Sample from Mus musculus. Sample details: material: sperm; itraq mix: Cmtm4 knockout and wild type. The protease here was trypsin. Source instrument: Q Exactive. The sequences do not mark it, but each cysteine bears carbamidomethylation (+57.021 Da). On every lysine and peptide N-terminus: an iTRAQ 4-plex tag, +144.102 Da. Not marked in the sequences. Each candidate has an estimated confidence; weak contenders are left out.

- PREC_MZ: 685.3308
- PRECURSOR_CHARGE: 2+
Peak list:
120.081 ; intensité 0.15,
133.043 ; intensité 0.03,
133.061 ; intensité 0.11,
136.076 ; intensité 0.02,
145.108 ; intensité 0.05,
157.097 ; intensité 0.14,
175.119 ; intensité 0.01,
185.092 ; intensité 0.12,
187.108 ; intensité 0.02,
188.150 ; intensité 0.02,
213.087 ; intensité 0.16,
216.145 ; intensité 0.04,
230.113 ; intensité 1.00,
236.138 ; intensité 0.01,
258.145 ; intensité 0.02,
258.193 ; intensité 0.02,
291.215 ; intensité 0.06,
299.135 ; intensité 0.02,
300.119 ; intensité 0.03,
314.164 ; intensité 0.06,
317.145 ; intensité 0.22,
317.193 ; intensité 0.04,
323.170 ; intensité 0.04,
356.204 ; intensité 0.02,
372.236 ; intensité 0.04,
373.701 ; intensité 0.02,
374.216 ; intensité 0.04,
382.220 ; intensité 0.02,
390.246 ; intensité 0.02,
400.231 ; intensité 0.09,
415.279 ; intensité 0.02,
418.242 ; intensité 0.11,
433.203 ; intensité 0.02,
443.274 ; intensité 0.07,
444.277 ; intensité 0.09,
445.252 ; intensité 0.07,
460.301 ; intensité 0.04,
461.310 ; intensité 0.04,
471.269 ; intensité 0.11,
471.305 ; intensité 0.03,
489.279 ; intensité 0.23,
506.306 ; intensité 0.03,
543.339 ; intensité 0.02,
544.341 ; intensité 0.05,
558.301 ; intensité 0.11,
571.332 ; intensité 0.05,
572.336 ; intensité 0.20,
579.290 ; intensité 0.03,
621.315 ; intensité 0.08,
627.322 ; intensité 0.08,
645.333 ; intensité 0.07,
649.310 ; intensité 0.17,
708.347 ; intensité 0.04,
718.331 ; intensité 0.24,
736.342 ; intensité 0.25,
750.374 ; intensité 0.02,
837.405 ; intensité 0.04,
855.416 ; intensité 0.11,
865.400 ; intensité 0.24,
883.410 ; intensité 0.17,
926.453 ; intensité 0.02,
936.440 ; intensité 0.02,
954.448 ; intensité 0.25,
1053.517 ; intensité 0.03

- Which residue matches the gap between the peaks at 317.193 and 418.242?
  Here the gap is 101.049, a match for threonine (T) with its residue mass of 101.048.

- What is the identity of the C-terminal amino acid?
  Asparagine, i.e. N.

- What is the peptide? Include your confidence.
  ATTACSFAVSPN 99%

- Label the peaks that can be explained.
  imm. F (120.081), imm. C(cam) (133.043), y1 (133.061), intact tag (145.108), internal-SP-CO (157.097), internal-SP (185.092), internal-VS (187.108), a1 (188.150), y2-NH3 (213.087), b1 (216.145), y2 (230.113), internal-AVS (258.145), y3-H2O (299.135), y3-NH3 (300.119), y3 (317.145), b2 (317.193), a3 (390.246), b3-H2O (400.231), b3 (418.242), b4-H2O (471.269), b4 (489.279), a5 (621.315), b5 (649.310), a6 (708.347), b6-H2O (718.331), b6 (736.342), a7 (855.416), b7-H2O (865.400), b7 (883.410), a8 (926.453), b8-H2O (936.440), b8 (954.448), b9 (1053.517)

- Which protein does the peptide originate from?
  Succinyl-CoA:3-ketoacid coenzyme A transferase 2A, mitochondrial (Oxct2a, Q9JJN4), residues 498 to 509; it is shared, with other genes numbering 1.